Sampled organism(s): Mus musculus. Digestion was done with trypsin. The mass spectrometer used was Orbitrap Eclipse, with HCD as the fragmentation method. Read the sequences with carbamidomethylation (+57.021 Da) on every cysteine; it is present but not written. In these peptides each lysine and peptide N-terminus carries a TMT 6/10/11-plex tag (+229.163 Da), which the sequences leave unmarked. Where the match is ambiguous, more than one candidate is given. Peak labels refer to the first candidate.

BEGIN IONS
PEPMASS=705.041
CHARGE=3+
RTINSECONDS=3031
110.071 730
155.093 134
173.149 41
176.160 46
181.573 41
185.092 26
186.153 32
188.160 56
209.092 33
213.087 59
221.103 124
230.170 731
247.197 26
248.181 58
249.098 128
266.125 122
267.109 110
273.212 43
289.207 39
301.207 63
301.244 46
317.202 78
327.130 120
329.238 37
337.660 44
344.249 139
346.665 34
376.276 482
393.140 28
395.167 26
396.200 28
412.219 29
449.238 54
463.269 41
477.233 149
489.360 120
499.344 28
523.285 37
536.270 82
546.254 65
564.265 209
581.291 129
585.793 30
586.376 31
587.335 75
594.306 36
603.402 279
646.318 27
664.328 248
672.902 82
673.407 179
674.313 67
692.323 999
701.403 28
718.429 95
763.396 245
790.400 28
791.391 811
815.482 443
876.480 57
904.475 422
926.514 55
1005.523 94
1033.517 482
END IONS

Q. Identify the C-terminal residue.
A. That is lysine (K).

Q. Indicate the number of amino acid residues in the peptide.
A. It has 14 residues.

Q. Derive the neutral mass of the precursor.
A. By the relation M = (m/z − 1.00728) × 3, M is 2112.101 Da.

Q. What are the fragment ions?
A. y1 = 376.276, y2 = 489.360, y3 = 603.402, y4 = 718.429, y5 = 815.482, b1 = 317.202, b2 = 477.233, b3 = 564.265, b4 = 692.323, b5 = 791.391, b6 = 904.475, b7 = 1033.517, b8^2 = 585.793, y3-17 = 586.376, y4-17 = 701.403, y6-17 = 926.514, y6-18^2 = 463.269, b3-18 = 546.254, b4-18 = 674.313, a1 = 289.207, a2 = 449.238, a3 = 536.270, a4 = 664.328, a5 = 763.396, a6 = 876.480, a7 = 1005.523, PD-28 internal = 185.092, PD internal = 213.087, EH-18 internal = 249.098, HQ internal = 266.125, EH internal = 267.109, PDN internal = 327.130, EHQ internal = 395.167, immonium H = 110.071, whole tag = 230.170

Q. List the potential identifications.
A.
#1 SCSQVLEHQPDNIK (0.99)

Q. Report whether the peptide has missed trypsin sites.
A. Missed cleavages: none.

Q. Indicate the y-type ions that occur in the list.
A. y1, y2, y3, y4 and y5.